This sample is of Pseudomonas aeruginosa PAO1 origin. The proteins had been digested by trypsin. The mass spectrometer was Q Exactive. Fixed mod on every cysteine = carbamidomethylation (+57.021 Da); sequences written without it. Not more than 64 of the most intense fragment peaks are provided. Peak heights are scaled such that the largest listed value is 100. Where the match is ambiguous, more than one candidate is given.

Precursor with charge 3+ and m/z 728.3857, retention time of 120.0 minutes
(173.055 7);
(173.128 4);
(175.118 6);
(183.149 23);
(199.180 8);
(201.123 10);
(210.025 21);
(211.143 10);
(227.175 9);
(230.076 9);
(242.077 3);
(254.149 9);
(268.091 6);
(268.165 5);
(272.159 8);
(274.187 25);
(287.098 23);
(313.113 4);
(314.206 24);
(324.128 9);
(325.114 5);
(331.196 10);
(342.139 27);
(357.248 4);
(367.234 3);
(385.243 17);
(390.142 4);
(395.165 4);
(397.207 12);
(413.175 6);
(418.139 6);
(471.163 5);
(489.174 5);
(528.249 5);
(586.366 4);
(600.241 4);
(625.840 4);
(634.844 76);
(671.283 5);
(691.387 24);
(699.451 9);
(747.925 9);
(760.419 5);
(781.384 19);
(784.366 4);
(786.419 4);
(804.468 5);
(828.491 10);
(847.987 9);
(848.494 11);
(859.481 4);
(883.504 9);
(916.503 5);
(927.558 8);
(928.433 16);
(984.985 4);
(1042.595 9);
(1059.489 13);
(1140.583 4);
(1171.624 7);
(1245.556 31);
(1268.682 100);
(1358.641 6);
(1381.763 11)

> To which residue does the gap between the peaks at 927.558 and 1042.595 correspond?
The spacing comes out at 115.037. That corresponds to aspartate (D), residue mass 115.027.

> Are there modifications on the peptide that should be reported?
No, nothing to report.

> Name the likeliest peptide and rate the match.
DGGGMASLLLPEDVEIRVPSK, probability 0.99

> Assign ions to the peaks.
| m/z | ion |
|---|---|
| 173.055 | b_2 |
| 173.128 | int(SL-CO) |
| 183.149 | int(LP-CO) |
| 199.180 | int(LL-CO) |
| 201.123 | int(SL) |
| 211.143 | int(LP) |
| 227.175 | int(LL) |
| 230.076 | b_3 |
| 254.149 | int(ASL-H2O) |
| 272.159 | int(ASL) |
| 287.098 | b_4 |
| 314.206 | int(SLL) |
| 331.196 | y_3 |
| 385.243 | int(ASLL) |
| 390.142 | a_5 |
| 418.139 | b_5 |
| 471.163 | b_6-H2O |
| 489.174 | b_6 |
| 586.366 | y_5 |
| 625.840 | y_11-H2O^2 |
| 634.844 | y_11^2 |
| 671.283 | b_8-H2O |
| 691.387 | y_12^2 |
| 699.451 | y_6 |
| 747.925 | y_13^2 |
| 784.366 | b_9-H2O |
| 804.468 | y_14^2 |
| 828.491 | y_7 |
| 847.987 | y_15^2 |
| 848.494 | y_15^2 isotope |
| 883.504 | y_16^2 |
| 927.558 | y_8 |
| 1042.595 | y_9 |
| 1171.624 | y_10 |
| 1268.682 | y_11 |
| 1381.763 | y_12 |

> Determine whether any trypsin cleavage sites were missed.
Uncut after R17; total 1.

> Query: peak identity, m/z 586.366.
The m/z 586.366 peak is y_5, meaning the last 5 residues (RVPSK), charge 1+.

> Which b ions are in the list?
b2, b3, b4, b5 and b6.

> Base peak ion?
m/z 1268.682 is due to y_11, that is, the last 11 residues (PEDVEIRVPSK), charge 1+.